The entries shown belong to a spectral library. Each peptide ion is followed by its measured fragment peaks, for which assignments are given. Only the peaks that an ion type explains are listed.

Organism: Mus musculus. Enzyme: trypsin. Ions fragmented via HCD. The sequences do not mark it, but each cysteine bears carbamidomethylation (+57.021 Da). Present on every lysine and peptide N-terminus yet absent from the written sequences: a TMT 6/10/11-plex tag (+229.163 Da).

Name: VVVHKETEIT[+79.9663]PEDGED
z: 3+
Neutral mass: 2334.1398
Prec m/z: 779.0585
moz 102.056; intensity 19.3; ann imm(E)
moz 110.072; intensity 7.3; ann imm(H)
moz 134.045; intensity 11.6; ann y1
moz 145.061; intensity 3.2; ann int DG-CO
moz 159.077; intensity 8.3; ann int GE-CO
moz 173.056; intensity 8.8; ann int DG
moz 187.072; intensity 17.4; ann int GE
moz 199.109; intensity 11.7; ann int PE-CO
moz 209.093; intensity 6.6; ann int PE-H2O
moz 227.103; intensity 12.5; ann int PE
moz 230.171; intensity 23.6; ann cleaved tag
moz 245.078; intensity 23.0; ann y2-H2O
moz 263.088; intensity 3.4; ann y2
moz 301.245; intensity 8.4; ann a1
moz 302.099; intensity 13.5; ann y3-H2O
moz 324.119; intensity 2.5; ann int PED-H2O
moz 329.240; intensity 19.5; ann b1
moz 332.722; intensity 2.4; ann b4 2+
moz 342.131; intensity 16.9; ann int PED
moz 399.152; intensity 6.5; ann int PEDG
moz 400.313; intensity 2.9; ann a2
moz 417.126; intensity 2.9; ann y4-H2O
moz 428.308; intensity 17.4; ann b2
moz 499.382; intensity 2.5; ann a3
moz 511.352; intensity 16.3; ann b5 2+
moz 527.377; intensity 16.9; ann b3
moz 528.196; intensity 6.2; ann int PEDGE
moz 575.873; intensity 21.9; ann b6 2+
moz 617.391; intensity 7.8; ann b7-H2O 2+
moz 626.397; intensity 15.8; ann b7 2+
moz 643.224; intensity 5.1; ann y6-H2O
moz 661.233; intensity 10.6; ann y6
moz 664.437; intensity 6.5; ann b4
moz 681.913; intensity 9.3; ann b8-H2O 2+
moz 690.918; intensity 100.0; ann b8 2+
moz 744.271; intensity 4.6; ann y7-H3PO4
moz 747.460; intensity 19.8; ann b9 2+
moz 788.979; intensity 75.3; ann b10-H3PO4 2+
moz 837.507; intensity 3.3; ann b11-H3PO4 2+
moz 902.027; intensity 3.7; ann b12-H3PO4 2+
moz 959.540; intensity 5.9; ann b13-H3PO4 2+
moz 988.052; intensity 3.5; ann b14-H3PO4 2+
Certainty: 99%